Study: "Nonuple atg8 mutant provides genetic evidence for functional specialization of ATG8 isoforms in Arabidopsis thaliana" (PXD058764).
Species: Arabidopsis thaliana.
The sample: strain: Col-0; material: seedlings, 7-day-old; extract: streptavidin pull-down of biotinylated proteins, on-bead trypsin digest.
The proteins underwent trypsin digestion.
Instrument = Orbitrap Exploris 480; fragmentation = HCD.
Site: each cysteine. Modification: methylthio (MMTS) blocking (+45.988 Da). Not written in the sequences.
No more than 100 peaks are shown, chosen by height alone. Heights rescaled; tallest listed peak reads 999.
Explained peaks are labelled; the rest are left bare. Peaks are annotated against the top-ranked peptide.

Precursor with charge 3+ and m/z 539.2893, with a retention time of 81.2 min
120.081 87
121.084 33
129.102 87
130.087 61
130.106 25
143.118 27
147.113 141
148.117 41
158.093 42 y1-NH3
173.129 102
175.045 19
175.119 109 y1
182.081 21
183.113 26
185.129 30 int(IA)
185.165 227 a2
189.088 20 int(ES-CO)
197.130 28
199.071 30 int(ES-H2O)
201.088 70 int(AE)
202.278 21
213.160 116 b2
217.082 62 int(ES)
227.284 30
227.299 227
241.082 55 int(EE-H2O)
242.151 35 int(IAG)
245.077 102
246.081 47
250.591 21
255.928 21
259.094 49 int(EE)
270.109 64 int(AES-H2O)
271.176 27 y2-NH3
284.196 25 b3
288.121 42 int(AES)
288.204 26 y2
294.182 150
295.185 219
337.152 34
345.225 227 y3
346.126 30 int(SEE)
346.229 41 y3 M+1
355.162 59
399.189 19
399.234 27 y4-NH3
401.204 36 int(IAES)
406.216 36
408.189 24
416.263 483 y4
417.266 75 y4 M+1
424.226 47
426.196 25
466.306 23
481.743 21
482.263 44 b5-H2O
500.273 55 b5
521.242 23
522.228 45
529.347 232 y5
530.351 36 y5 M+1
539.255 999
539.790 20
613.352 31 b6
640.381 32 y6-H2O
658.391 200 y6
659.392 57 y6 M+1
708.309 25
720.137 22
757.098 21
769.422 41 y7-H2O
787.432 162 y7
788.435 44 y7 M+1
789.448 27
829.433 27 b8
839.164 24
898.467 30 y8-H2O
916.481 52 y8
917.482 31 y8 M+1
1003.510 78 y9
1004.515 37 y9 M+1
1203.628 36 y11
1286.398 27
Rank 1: VIAESLSEEEIAGLR - near certain, 99%
Modifications: none | Chemical formula: C69H118N18O26 | Mass error: -0.2 ppm | Backbone bonds with an ion: 13 of 14 | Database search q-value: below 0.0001 | Precursor neutral mass: 1614.846 Da